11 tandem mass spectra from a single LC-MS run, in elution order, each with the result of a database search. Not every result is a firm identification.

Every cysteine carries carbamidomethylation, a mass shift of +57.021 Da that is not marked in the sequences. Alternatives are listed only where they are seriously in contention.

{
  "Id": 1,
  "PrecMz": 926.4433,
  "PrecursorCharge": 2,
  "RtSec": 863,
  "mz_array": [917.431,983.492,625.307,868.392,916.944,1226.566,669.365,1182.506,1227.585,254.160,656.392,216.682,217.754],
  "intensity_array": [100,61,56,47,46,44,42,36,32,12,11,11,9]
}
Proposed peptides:
1. RPAGGADGADGAGEPGPTAAR with an M+1 precursor - 60%
Neutral mass: 1850.872 Da (M+1 peak)
Annotated peaks:
precursor-NH3^2: 917.431
y11: 983.492
b7: 625.307
b10: 868.392
precursor-H2O^2: 916.944
y14: 1226.566
y7: 669.365
b14: 1182.506
b2: 254.160

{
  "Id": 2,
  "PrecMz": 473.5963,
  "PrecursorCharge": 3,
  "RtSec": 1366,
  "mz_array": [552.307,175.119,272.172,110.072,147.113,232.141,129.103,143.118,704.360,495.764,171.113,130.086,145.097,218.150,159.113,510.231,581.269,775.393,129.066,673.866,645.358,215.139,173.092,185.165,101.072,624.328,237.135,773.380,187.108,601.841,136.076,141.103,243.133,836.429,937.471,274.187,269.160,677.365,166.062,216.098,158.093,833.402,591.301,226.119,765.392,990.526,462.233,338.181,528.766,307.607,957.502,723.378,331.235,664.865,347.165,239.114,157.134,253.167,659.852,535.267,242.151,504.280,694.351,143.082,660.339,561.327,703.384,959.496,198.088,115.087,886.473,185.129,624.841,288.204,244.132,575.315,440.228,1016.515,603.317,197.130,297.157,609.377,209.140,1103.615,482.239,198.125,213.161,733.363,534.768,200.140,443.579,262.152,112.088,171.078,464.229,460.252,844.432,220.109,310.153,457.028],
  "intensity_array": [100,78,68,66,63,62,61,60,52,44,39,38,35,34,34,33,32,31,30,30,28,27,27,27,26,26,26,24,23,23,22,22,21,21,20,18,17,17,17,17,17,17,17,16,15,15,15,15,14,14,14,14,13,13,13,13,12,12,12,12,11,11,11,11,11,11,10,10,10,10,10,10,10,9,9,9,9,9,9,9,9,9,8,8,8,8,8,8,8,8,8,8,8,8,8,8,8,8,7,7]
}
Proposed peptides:
1. AGSVIASRDTELAK with an M+1 precursor - 99%
Taxon: Frankia alni
Neutral mass: 1417.767 Da (M+1 peak)
Annotated peaks:
y10^2: 552.307
y1: 147.113
y1-H2O: 129.103
y9^2: 495.764
y1-NH3: 130.086
y2: 218.150
b2: 129.066
y13^2: 673.866
y12^2: 645.358
a2: 101.072
y11^2: 601.841
b3: 216.098
int GSV-H2O: 226.119
y9: 990.526
y3: 331.235
y13-H2O^2: 664.865
b11-H2O^2: 535.267
y5: 561.327
b3-H2O: 198.088
int GSV: 244.132
b4-H2O: 297.157
y10: 1103.615
y2-H2O: 200.140
imm(R-NH3): 112.088

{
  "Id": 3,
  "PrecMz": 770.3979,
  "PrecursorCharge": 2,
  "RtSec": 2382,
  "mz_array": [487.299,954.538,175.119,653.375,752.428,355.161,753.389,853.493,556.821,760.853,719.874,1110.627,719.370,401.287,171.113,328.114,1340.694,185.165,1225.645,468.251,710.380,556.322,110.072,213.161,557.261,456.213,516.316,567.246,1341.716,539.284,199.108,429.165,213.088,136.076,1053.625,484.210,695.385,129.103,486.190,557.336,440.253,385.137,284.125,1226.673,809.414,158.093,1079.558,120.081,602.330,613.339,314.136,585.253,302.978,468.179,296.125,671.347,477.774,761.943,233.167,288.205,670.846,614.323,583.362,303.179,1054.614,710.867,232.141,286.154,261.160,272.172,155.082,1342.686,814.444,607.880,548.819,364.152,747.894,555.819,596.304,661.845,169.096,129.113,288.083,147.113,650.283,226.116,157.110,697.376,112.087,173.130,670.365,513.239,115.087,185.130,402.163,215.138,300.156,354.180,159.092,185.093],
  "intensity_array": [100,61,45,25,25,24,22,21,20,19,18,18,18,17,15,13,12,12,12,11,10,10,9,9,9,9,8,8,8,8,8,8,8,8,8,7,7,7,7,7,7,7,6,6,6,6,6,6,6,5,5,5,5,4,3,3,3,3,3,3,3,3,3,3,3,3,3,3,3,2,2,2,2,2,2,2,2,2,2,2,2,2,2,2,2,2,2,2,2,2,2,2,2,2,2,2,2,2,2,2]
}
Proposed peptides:
1. TPDDGVTTVHDLIR with an M+1 precursor - 99%
Taxon: Frankia alni
Neutral mass: 1538.781 Da (M+1 peak)
Annotated peaks:
y8: 954.538
y1: 175.119
y5: 653.375
y7: 853.493
y13^2 M+1: 719.874
y10: 1110.627
y13^2: 719.370
y3: 401.287
a2: 171.113
int PDD: 328.114
y12: 1340.694
y11: 1225.645
y10^2 M+1: 556.322
imm(H): 110.072
a6: 557.261
y4: 516.316
b6-H2O: 567.246
b2: 199.108
b4: 429.165
int PD: 213.088
b5: 486.190
int PDDG: 385.137
y1-NH3: 158.093
y11^2: 613.339
b3: 314.136
b6: 585.253
b5-H2O: 468.179
b3-H2O: 296.125
y12^2 M+1: 671.347
y8^2: 477.774
y2: 288.205
y12^2: 670.846
y13-NH3^2: 710.867
y10^2: 555.819
y12-H2O^2: 661.845
imm(R): 129.113
int DDG: 288.083
y1-H2O: 157.110
imm(R-NH3): 112.087
int PD-CO: 185.093

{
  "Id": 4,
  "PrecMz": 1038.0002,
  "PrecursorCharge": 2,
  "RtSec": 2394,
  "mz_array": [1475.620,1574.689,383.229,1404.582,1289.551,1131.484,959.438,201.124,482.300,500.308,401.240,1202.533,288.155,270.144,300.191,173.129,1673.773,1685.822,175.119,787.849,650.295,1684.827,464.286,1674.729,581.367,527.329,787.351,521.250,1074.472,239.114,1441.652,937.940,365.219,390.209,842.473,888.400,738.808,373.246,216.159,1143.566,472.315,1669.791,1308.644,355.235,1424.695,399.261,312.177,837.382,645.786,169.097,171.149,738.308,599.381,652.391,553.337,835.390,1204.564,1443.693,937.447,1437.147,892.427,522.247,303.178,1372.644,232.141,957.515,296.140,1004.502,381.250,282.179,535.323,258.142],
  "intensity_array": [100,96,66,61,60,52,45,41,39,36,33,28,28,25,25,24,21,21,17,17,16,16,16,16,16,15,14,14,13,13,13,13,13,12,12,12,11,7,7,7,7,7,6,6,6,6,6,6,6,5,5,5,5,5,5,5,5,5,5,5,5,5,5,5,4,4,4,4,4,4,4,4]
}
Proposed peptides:
1. TVSLVVADSAGDATHEMSAGR with an M+1 precursor - 99%
Taxon: Frankia alni
Neutral mass: 2073.986 Da (M+1 peak)
Annotated peaks:
y15: 1475.620
y16: 1574.689
b4-H2O: 383.229
y14: 1404.582
y13: 1289.551
y11: 1131.484
y9: 959.438
b2: 201.124
b5-H2O: 482.300
b5: 500.308
b4: 401.240
y12: 1202.533
b3: 288.155
b3-H2O: 270.144
int VSL: 300.191
a2: 173.129
y1: 175.119
y16^2: 787.849
y6: 650.295
b6-H2O: 581.367
y7: 787.351
y5: 521.250
y10: 1074.472
int TH: 239.114
y4: 390.209
y8: 888.400
y15^2 M+1: 738.808
a4: 373.246
a5: 472.315
b15: 1424.695
int VSLV: 399.261
y17^2: 837.382
y15^2: 738.308
b6: 599.381
y19^2: 937.447
y3: 303.178
y2: 232.141
int VSL-H2O: 282.179

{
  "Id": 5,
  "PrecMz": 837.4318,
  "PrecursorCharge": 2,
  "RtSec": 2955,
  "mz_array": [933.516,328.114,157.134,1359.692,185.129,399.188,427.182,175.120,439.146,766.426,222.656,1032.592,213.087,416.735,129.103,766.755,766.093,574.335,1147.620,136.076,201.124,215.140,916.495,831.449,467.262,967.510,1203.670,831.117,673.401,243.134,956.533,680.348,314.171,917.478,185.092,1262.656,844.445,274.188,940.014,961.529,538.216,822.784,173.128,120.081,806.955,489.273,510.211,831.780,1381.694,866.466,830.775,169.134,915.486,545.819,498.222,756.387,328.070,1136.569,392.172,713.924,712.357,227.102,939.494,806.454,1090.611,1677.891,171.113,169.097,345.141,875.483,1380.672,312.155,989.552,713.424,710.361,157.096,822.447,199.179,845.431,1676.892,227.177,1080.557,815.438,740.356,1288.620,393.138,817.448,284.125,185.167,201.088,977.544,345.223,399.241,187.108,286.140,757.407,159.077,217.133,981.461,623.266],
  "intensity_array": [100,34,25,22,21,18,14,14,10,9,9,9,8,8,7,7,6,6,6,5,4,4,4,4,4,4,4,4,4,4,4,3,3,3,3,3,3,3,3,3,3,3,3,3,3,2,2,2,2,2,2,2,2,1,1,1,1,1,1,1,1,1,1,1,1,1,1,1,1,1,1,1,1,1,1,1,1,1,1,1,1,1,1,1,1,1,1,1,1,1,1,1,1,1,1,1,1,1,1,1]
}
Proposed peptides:
1. ALEPDDVPYVTQAVR with an M+1 precursor - 99%
Taxon: Frankia alni
Neutral mass: 1672.849 Da (M+1 peak)
Annotated peaks:
y8: 933.516
int PDD: 328.114
a2: 157.134
y12: 1359.692
b2: 185.129
int PDDV: 427.182
y1: 175.120
y9: 1032.592
int PD: 213.087
y5: 574.335
y10: 1147.620
imm(Y): 136.076
int VT: 201.124
int LE-CO: 215.140
y8-NH3: 916.495
y8^2: 467.262
y6: 673.401
int LE: 243.134
y12^2: 680.348
b3: 314.171
int PD-CO: 185.092
y11: 1262.656
y2: 274.188
int VT-CO: 173.128
a7: 712.357
int EP: 227.102
int AV: 171.113
int DVP: 312.155
b7: 740.356
y3: 345.223
b6-H2O: 623.266

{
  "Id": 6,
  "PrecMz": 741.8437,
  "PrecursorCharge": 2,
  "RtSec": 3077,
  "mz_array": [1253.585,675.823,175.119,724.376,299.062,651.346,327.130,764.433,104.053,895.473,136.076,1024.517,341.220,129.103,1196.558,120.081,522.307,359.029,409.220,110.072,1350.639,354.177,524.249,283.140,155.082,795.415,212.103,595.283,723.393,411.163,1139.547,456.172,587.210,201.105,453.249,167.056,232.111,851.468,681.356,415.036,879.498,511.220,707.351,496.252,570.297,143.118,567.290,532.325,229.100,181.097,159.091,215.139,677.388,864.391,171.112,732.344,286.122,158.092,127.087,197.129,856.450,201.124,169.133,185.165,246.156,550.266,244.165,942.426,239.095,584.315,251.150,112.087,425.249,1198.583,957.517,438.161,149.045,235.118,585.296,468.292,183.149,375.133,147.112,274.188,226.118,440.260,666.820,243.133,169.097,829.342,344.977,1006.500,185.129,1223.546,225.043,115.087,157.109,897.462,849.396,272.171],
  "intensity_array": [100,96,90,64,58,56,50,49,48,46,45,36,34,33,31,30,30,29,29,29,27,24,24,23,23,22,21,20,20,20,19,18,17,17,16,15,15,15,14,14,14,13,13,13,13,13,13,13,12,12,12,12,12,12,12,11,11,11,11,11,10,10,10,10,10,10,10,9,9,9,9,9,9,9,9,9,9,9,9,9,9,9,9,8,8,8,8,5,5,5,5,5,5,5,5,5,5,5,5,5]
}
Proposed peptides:
1. MPGGDEMIEIYAR with an M+1 precursor - 99%
Taxon: Frankia alni
Neutral mass: 1481.673 Da (M+1 peak)
Annotated peaks:
y11: 1253.585
y12^2: 675.823
y1: 175.119
y5: 651.346
int PGGD: 327.130
y6: 764.433
imm(M): 104.053
y7: 895.473
imm(Y): 136.076
y8: 1024.517
y10: 1196.558
y4: 522.307
y3: 409.220
y12: 1350.639
int PG: 155.082
int PGG: 212.103
y9: 1139.547
int PGGDE: 456.172
b6: 587.210
a2: 201.105
b2: 229.100
int IE-CO: 215.139
precursor-H2O^2: 732.344
b3: 286.122
y1-NH3: 158.092
int PG-CO: 127.087
y2: 246.156
imm(R-NH3): 112.087
y12-H2O^2: 666.820
int IE: 243.133
y8-H2O: 1006.500
y1-H2O: 157.109

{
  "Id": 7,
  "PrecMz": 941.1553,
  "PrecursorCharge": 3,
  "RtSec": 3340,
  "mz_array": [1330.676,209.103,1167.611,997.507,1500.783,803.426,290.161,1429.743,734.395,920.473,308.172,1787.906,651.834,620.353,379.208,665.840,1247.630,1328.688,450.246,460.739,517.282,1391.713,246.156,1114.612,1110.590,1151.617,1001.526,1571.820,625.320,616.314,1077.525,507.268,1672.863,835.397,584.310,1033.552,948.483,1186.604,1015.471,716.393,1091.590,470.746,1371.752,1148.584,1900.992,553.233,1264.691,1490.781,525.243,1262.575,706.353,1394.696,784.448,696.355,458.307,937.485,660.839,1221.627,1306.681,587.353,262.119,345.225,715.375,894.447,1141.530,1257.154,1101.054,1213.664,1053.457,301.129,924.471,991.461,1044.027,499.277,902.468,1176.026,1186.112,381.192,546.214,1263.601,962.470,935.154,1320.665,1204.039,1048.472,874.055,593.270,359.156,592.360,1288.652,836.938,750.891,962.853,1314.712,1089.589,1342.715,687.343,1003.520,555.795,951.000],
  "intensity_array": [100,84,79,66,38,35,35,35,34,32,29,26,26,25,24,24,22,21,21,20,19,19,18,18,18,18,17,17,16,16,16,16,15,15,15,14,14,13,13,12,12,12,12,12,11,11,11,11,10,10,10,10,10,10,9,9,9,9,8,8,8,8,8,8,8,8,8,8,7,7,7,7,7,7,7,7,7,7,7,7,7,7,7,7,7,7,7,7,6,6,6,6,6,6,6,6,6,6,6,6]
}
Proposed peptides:
1. HAVAAGINWIDTAAVYGLGHSEELVAR with an M+1 precursor - 99%
Taxon: Frankia alni
Neutral mass: 2820.444 Da (M+1 peak)
Annotated peaks:
y12: 1330.676
b2: 209.103
y11: 1167.611
y9: 997.507
y14: 1500.783
y7: 803.426
b3-H2O: 290.161
y13: 1429.743
b8: 734.395
b9: 920.473
b3: 308.172
y17: 1787.906
b13-H2O^2: 651.834
b7: 620.353
b4: 379.208
y12^2: 665.840
b5: 450.246
b9^2: 460.739
b10^2: 517.282
b14: 1391.713
y2: 246.156
y10: 1110.590
y15: 1571.820
b12^2: 625.320
b12-H2O^2: 616.314
b6: 507.268
y16: 1672.863
y11^2: 584.310
b10: 1033.552
y22^2 M+1: 1186.604
y6: 716.393
y8^2: 470.746
b11: 1148.584
y18: 1900.992
b15: 1490.781
b14^2: 696.355
y4: 458.307
b13^2: 660.839
y23^2: 1221.627
y25^2: 1306.681
y5: 587.353
y3: 345.225
y13^2: 715.375
y17^2: 894.447
y24^2: 1257.154
y20^2: 1101.054
int NW: 301.129
y19^2: 1044.027
b9-H2O: 902.468
y22^2: 1186.112
b13: 1320.665
int DTAA: 359.156
a7: 592.360
y16^2: 836.938
y14^2: 750.891
y10^2: 555.795
y18^2: 951.000

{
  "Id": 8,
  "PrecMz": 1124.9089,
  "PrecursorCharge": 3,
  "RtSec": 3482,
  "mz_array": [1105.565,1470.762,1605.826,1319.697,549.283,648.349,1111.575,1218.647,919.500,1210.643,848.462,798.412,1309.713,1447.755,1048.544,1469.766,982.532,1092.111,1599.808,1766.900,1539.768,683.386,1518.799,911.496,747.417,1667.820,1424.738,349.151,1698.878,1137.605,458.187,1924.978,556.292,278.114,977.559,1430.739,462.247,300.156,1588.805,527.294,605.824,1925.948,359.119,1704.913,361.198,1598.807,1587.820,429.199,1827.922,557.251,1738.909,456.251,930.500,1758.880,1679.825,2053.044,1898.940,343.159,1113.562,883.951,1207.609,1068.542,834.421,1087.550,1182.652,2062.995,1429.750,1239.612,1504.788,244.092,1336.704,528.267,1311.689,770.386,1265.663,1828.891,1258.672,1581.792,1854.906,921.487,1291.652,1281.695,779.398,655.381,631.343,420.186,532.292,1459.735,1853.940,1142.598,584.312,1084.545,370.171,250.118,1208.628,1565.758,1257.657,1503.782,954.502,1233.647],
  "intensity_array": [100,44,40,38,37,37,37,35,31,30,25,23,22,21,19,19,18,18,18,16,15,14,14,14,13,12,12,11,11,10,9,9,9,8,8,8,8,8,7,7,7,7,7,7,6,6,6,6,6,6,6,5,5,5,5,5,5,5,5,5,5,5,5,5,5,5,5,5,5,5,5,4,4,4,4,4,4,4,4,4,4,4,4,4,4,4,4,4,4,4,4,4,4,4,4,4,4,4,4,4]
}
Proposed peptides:
1. LRDAAGVDLAEVVDDQVSAQTLGEATVVSTWR with an M+1 precursor - 99%
Taxon: Frankia alni
Neutral mass: 3371.705 Da (M+1 peak)
Annotated peaks:
y10: 1105.565
y15: 1605.826
y12: 1319.697
y4: 549.283
y5: 648.349
b11: 1111.575
y11: 1218.647
y8: 919.500
b12: 1210.643
y7: 848.462
b8: 798.412
b13: 1309.713
y13: 1447.755
y9: 1048.544
b10: 982.532
b17: 1766.900
b15: 1539.768
b7: 683.386
y14: 1518.799
b9: 911.496
y6: 747.417
b16: 1667.820
b14: 1424.738
int VDDQ: 458.187
b19: 1924.978
b11^2: 556.292
y13-NH3: 1430.739
y3: 462.247
int DLA: 300.156
y15-NH3: 1588.805
b5: 527.294
b12^2: 605.824
int DDQ: 359.119
y2: 361.198
y15-H2O: 1587.820
int DLAE: 429.199
a17: 1738.909
b4: 456.251
b20: 2053.044
b17^2: 883.951
b21-H2O^2: 1068.542
b16^2: 834.421
y10-H2O: 1087.550
a12: 1182.652
y19: 2062.995
y13-H2O: 1429.750
int DQ: 244.092
b15^2: 770.386
b18: 1853.940
b6: 584.312

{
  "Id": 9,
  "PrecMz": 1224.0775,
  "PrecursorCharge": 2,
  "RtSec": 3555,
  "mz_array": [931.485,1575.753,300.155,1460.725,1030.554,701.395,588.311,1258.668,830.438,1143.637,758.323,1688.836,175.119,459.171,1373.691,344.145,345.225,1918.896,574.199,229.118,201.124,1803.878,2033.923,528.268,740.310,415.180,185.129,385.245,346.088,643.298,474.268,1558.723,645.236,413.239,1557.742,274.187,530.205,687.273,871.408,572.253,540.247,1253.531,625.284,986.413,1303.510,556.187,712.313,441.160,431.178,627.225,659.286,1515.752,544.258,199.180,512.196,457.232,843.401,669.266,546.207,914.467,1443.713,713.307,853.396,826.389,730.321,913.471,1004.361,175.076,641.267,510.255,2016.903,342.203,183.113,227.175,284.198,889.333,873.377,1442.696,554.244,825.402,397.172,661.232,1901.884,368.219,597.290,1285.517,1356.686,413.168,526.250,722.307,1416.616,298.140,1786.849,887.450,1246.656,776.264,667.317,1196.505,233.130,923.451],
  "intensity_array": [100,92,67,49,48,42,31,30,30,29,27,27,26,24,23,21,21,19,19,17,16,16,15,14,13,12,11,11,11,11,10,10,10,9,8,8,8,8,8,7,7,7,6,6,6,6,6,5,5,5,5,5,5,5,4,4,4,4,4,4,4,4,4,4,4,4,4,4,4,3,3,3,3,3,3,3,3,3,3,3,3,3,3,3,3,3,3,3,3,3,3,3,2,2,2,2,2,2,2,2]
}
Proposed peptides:
1. LADLDDDIDSDDLVTELNEAVR with an M+1 precursor - 99%
Taxon: Frankia alni
Neutral mass: 2446.140 Da (M+1 peak)
Annotated peaks:
y8: 931.485
y14: 1575.753
b3: 300.155
y13: 1460.725
y9: 1030.554
y6: 701.395
y5: 588.311
y11: 1258.668
y7: 830.438
y10: 1143.637
b7: 758.323
y15: 1688.836
y1: 175.119
int DLDD: 459.171
y12: 1373.691
int DLD: 344.145
y3: 345.225
y17: 1918.896
int DL: 229.118
int VT: 201.124
y16: 1803.878
y18: 2033.923
b5: 528.268
b7-H2O: 740.310
int ADLD: 415.180
b2: 185.129
a4: 385.245
int DDD: 346.088
b6: 643.298
y4: 474.268
y14-NH3: 1558.723
b4: 413.239
y14-H2O: 1557.742
y2: 274.187
b8: 871.408
b6-H2O: 625.284
b12: 1303.510
int DIDS: 431.178
y8-NH3: 914.467
b8-H2O: 853.396
y8-H2O: 913.471
b5-H2O: 510.255
y18-NH3: 2016.903
int VT-H2O: 183.113
b12-H2O: 1285.517
b13: 1416.616
y16-NH3: 1786.849

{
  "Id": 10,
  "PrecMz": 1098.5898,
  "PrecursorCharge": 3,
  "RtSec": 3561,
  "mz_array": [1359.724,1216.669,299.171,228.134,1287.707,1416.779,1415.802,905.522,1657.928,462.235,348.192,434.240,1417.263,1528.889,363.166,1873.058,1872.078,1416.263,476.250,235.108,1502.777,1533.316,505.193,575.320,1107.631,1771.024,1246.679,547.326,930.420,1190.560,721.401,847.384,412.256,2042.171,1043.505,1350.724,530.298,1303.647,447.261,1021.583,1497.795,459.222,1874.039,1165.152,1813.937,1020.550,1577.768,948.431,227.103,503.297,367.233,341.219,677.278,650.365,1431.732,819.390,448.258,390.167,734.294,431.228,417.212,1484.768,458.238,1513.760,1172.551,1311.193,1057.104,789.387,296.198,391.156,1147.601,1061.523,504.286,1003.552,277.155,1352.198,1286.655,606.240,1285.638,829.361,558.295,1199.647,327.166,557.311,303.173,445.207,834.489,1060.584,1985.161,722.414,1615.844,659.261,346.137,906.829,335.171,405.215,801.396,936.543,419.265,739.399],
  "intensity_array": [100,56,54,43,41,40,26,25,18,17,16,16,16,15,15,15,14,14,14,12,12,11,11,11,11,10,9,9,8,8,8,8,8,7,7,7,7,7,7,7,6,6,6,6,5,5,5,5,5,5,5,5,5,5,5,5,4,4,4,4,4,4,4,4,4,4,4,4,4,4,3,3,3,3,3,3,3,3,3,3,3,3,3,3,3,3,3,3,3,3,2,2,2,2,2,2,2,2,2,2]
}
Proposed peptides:
1. VQAYLPEYDTAGLTIEIKAPVDAIAFSLQR with an M+1 precursor - 99%
Taxon: Frankia alni
Neutral mass: 3292.748 Da (M+1 peak)
Annotated peaks:
y25^2: 1359.724
y11: 1216.669
b3: 299.171
b2: 228.134
y12: 1287.707
y13: 1415.802
y8: 905.522
y15: 1657.928
b4: 462.235
int AYL: 348.192
a4: 434.240
y14: 1528.889
int QAY: 363.166
y17: 1872.078
y26^2: 1416.263
int QAYL: 476.250
int AY: 235.108
y28^2: 1533.316
int PEYD: 505.193
b5: 575.320
y21^2: 1107.631
y16: 1771.024
y23^2: 1246.679
a5: 547.326
y6: 721.401
y19: 2042.171
y25-H2O^2: 1350.724
y19^2: 1021.583
y27^2: 1497.795
y22^2: 1165.152
y9: 1020.550
int PE: 227.103
y4: 503.297
int PEYDTA: 677.278
y5: 650.365
int PEY: 390.167
y24^2: 1311.193
y20^2: 1057.104
int YL: 277.155
int PEYDT: 606.240
b5-NH3: 558.295
y11-NH3: 1199.647
b5-H2O: 557.311
b4-NH3: 445.207
y7: 834.489
y18: 1985.161
y17^2: 936.543

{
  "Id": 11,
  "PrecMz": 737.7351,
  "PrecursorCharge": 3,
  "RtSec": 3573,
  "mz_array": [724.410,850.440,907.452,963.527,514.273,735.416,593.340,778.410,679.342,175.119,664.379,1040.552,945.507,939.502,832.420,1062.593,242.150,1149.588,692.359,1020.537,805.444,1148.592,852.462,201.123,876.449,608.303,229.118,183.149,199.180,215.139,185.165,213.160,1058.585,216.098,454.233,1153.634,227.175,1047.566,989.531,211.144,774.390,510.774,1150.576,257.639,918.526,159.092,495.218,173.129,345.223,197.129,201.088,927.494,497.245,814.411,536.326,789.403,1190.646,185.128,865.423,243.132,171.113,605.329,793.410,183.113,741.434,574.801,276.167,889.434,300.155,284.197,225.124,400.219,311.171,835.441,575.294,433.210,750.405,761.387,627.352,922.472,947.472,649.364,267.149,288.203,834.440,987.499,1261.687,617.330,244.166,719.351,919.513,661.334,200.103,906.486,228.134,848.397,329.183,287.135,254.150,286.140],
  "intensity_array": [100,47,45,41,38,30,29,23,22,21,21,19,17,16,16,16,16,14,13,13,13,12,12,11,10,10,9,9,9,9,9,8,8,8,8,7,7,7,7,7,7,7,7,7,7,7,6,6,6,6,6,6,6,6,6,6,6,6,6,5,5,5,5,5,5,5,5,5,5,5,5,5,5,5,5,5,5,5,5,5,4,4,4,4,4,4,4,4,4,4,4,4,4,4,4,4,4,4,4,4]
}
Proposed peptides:
1. EVHELAVELQVLDAAGFLTR with an M+1 precursor - 95%
Taxon: Frankia alni
Neutral mass: 2210.183 Da (M+1 peak)
Annotated peaks:
y8: 850.440
b8: 907.452
y9: 963.527
y7: 735.416
y5: 593.340
b7: 778.410
b6: 679.342
y1: 175.119
y6: 664.379
y10: 1062.593
int LQ: 242.150
b10 M+1: 1149.588
b9: 1020.537
b10: 1148.592
a2: 201.123
b5: 608.303
b2: 229.118
int LT: 215.139
int VL-CO: 185.165
int VL: 213.160
b8^2: 454.233
b9^2: 510.774
b4: 495.218
int LT-H2O: 197.129
y11: 1190.646
int LA: 185.128
int EL: 243.132
int AV: 171.113
b10^2: 574.801
y2: 276.167
b8-H2O: 889.434
int AVE: 300.155
int LAV: 284.197
int EL-H2O: 225.124
b6-H2O: 661.334
int AAG: 200.103
int QV: 228.134

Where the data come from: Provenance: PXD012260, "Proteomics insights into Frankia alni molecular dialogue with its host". The sample originates from Frankia alni ACN14a. The proteins were cleaved with trypsin. The measurements were made on Q Exactive.